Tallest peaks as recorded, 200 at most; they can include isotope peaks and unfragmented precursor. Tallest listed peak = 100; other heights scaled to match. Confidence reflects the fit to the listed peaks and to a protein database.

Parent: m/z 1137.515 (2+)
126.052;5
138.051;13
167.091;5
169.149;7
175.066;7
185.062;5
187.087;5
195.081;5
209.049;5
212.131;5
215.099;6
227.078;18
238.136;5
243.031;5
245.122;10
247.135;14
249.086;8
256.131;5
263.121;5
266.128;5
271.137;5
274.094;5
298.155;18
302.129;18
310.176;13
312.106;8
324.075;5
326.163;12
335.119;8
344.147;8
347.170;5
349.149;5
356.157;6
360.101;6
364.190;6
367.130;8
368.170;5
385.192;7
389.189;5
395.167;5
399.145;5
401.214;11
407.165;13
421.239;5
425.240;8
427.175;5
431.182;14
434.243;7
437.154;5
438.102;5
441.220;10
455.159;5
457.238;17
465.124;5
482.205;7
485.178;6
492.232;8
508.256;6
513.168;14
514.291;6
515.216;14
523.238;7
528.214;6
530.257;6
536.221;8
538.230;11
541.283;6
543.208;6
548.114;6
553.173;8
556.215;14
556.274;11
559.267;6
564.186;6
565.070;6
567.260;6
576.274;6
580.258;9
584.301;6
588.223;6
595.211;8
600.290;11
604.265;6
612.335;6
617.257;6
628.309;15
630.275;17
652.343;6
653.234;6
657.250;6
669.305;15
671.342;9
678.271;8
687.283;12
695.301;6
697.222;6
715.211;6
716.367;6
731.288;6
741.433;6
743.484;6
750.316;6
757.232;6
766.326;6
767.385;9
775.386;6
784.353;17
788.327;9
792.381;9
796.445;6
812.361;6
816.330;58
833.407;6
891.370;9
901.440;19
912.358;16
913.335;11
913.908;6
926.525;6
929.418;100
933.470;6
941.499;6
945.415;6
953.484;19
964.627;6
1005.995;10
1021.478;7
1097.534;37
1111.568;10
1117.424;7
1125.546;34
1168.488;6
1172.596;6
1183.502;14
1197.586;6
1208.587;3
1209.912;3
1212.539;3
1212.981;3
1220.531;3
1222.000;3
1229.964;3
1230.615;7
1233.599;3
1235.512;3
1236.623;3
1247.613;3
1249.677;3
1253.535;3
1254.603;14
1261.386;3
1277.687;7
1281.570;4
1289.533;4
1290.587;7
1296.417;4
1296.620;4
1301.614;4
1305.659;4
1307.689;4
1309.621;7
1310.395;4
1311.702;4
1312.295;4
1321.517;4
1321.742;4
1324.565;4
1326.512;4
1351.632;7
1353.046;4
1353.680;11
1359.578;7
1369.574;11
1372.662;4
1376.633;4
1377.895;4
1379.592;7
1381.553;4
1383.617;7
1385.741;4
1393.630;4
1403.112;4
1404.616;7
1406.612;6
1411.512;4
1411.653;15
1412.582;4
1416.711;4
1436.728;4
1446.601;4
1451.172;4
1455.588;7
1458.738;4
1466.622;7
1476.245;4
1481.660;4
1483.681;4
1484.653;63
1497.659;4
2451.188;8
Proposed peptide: WDGRDGELPVEDDIDLSDVE (confidence 0.99)
Modifications: none
Molecular formula: C96H144N24O40
Explained intensity: 28%
Bonds covered: 10 of 19
From protein: Protein disulfide-isomerase A6 (PDIA6, Q15084)
Precursor neutral mass: 2273.015 Da
Peak assignments: 247.135: y2, 344.147: y3-H2O, 360.101: int EDD, 431.182: y4-H2O, 457.238: int DIDL, 515.216: b4, 630.275: b5, 669.305: b6-H2O, 687.283: b6, 816.330: b7, 912.358: b8-NH3, 929.418: b8, 1097.534: a10, 1125.546: b10, 1236.623: b11-H2O, 1254.603: b11, 1351.632: b12-H2O, 1369.574: b12, 1458.738: y13, 1466.622: b13-H2O, 1484.653: b13

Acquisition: This one is from Homo sapiens. HLA-DQ-bound peptides were purified with an HLA-DQ-specific antibody from 16 HLA-homozygous B lymphoblastoid cell lines covering 14 frequent HLA-DQ molecules. The data were used to train and evaluate a peptide presentation predictor and to test whether trans-only HLA-DQ alpha/beta variants contribute to the HLA-DQ immunopeptidome. Each cell line's eluate was fractionated by reversed-phase HPLC, and each fraction was run separately. Conditions of this sample: run type: fraction series; strain: IHW09063; material: HLA-homozygous B lymphoblastoid cells; medium: RPMI with 15% fetal bovine serum and sodium pyruvate; extract: HLA-DQ-bound peptides (SPVL3 antibody affinity eluate); fraction: RP-HPLC fraction 23. Note that the peptides were measured with no protease digestion. Measured on TripleTOF 5600.